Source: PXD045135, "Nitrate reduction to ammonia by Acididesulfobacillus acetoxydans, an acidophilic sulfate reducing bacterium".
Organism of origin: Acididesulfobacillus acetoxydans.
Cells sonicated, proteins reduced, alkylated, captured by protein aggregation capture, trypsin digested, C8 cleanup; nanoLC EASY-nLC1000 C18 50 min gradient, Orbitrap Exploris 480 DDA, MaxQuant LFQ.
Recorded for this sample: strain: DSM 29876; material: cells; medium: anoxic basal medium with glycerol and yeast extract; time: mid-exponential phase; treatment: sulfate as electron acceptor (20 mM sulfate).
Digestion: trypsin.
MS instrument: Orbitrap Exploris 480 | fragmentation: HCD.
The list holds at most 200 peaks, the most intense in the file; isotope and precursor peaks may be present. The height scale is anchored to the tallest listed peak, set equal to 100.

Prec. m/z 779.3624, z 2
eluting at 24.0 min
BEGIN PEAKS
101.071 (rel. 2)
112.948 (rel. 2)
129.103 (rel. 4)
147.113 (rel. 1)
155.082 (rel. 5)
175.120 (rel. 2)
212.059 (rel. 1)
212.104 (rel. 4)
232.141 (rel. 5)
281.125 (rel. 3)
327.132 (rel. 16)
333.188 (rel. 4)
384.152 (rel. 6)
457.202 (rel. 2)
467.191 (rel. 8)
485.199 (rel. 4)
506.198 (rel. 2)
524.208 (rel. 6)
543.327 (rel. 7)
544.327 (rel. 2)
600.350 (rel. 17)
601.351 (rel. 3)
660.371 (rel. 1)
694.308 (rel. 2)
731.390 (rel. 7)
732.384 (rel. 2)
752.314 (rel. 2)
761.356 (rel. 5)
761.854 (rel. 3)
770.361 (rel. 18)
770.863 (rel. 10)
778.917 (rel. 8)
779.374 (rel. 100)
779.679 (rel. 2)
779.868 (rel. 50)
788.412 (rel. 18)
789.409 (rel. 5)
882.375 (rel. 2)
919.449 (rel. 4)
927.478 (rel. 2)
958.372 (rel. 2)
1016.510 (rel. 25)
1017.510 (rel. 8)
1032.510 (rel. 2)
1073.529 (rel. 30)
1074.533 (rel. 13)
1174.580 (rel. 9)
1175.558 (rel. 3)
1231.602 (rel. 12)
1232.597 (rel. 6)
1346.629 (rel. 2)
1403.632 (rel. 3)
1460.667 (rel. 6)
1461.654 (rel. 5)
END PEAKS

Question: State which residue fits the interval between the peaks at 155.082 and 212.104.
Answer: The match is glycine (G): gap 57.022, residue mass 57.021.

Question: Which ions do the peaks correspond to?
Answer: 175.12 y1 +R; 232.14 y2 +G; 333.19 y3 +T; 543.33 y5 +PL; 600.35 y6 +G; 731.39 y7 +M; 788.41 y8 +G; 919.45 y9 +M; 1016.51 y10 +P; 1073.53 y11 +G; 1174.58 y12 +T; 1231.60 y13 +G; 1346.63 y14 +D; 1403.63 y15 +G; 1460.67 y16 +G; 155.08 b2 +PG; 212.10 b3 +G; 327.13 b4 +D; 384.15 b5 +G; 485.20 b6 +T; 958.37 b11; 467.19 b6-H2O; 524.21 b7-H2O; 752.31 b9-H2O; 770.36 parent-H2O++; 544.33 y5 isotope; 601.35 y6 isotope; 770.86 parent-H2O++ isotope; 789.41 y8 isotope; 1017.51 y10 isotope; 1074.53 y11 isotope; 1232.60 y13 isotope

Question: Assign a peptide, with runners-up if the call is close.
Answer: PGGDGTGPMGMGPLTGR, probability 99%

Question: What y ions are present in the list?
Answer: y1, y2, y3, y5, y6, y7, y8, y9, y10, y11, y12, y13, y14, y15 and y16.